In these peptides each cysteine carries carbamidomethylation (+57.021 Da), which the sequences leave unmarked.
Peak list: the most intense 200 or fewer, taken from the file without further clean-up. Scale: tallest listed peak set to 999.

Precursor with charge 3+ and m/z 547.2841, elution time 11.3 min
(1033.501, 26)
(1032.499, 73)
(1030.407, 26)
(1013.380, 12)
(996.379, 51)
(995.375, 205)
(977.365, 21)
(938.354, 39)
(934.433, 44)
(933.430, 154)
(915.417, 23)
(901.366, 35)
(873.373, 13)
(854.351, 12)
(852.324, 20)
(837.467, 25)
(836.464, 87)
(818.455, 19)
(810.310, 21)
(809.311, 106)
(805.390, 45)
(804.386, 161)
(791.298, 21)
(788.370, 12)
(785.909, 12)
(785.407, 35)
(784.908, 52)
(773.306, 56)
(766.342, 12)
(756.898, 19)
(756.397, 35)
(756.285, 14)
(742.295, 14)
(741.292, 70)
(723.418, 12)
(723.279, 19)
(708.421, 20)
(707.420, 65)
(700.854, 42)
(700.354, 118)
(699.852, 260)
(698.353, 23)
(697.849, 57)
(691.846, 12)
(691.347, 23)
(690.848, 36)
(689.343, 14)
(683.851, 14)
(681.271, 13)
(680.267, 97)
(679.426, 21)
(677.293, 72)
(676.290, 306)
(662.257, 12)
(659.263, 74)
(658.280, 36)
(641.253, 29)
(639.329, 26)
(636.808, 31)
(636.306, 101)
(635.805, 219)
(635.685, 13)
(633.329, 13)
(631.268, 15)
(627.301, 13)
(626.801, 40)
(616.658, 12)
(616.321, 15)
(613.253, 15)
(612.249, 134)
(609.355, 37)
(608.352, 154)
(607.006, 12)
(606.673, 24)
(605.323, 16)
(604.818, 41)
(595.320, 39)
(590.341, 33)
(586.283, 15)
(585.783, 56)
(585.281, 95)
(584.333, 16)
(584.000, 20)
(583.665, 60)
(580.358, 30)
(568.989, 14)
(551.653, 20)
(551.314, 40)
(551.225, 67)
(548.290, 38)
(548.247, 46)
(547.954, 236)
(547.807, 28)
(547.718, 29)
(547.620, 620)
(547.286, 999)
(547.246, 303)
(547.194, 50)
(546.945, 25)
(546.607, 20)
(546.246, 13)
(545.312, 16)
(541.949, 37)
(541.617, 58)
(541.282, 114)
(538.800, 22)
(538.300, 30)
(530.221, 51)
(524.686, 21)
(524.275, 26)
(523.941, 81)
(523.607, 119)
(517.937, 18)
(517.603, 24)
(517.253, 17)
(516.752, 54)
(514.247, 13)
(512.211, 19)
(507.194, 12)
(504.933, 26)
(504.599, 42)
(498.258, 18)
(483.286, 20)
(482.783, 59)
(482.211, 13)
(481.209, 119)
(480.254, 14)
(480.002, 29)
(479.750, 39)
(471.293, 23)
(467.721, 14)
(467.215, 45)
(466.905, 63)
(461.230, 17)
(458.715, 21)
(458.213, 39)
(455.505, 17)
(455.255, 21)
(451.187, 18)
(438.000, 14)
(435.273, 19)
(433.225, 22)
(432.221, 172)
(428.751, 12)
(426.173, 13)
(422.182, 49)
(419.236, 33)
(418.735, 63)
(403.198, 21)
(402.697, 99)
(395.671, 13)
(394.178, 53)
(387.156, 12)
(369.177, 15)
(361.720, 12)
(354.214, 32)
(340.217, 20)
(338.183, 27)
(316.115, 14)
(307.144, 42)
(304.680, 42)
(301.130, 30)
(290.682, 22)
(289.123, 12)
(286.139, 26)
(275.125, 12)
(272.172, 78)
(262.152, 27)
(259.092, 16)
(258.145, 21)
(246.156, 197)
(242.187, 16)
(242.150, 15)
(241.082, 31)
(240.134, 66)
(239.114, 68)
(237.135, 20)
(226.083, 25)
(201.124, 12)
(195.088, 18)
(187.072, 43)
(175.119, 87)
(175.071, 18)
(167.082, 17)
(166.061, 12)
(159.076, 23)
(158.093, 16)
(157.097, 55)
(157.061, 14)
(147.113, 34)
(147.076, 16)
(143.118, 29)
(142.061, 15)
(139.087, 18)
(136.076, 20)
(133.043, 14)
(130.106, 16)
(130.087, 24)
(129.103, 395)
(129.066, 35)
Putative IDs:
  AGIKTHVEKEDGEAR (0.99)
PTMs: none
Theoretical neutral mass: 1638.8325 Da
Precursor mass error: -1.3 ppm
Share of listed intensity explained: 65%
Species: Homo sapiens
Ions assigned:
b2 129.066
y1-17 158.093
int(GE-28) 159.076
y1 175.119
int(GE) 187.072
int(HV) 237.135
int(TH) 239.114
int(EK-18) 240.134
b3 242.150
int(IK) 242.187
y2 246.156
int(EK) 258.145
b6^2 304.680
int(THV) 338.183
b7^2 354.214
y7^2 402.697
y7^2 M+1 403.198
b8^2 418.735
b8^2 M+1 419.236
y4 432.221
y4 M+1 433.225
y8-18^2 458.213
y8-18^2 M+1 458.715
y12^3 466.905
y8^2 467.215
y8^2 M+1 467.721
b5 471.293
b9^2 482.783
b9^2 M+1 483.286
y13^3 504.599
y13^3 M+1 504.933
y9^2 516.752
y9^2 M+1 517.253
y14^3 523.607
y14^3 M+1 523.941
y14^3 M+2 524.275
y5-17 530.221
b10-18^2 538.300
b10-18^2 M+1 538.800
prec-18^3 541.282
prec-18^3 M+1 541.617
prec-18^3 M+2 541.949
prec^3 547.286
prec^3 M+1 547.620
prec^3 M+2 547.954
prec^3 M+3 548.290
a6 580.358
y10^2 585.281
y10^2 M+1 585.783
y10^2 M+2 586.283
b6-18 590.341
b11^2 604.818
b11^2 M+1 605.323
b6 608.352
b6 M+1 609.355
y11-18^2 626.801
y11-18^2 M+1 627.301
b12^2 633.329
y11^2 635.805
y11^2 M+1 636.306
y11^2 M+2 636.808
y6-18 658.280
y6-17 659.263
y6 676.290
y6 M+1 677.293
a7 679.426
b13-17^2 689.343
y12-18^2 690.848
y12-18^2 M+1 691.347
y12-18^2 M+2 691.846
b13^2 697.849
b13^2 M+1 698.353
y12^2 699.852
y12^2 M+1 700.354
y12^2 M+2 700.854
b7 707.420
b7 M+1 708.421
y13^2 756.397
y13^2 M+1 756.898
y14^2 784.908
y14^2 M+1 785.407
y14^2 M+2 785.909
y7 804.386
y7 M+1 805.390
b8-18 818.455
b8 836.464
b8 M+1 837.467
y8-18 915.417
y8 933.430
y8 M+1 934.433
y9 1032.499
y9 M+1 1033.501

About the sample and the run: In terms of species, the sample is from Homo sapiens. Sample conditions: strain: HEK293T; material: cells; treatment: MAGED2 R446C bait; genotype: MAGED2 R446C. Proteins were cut into peptides with trypsin. Fragment ions were generated by HCD.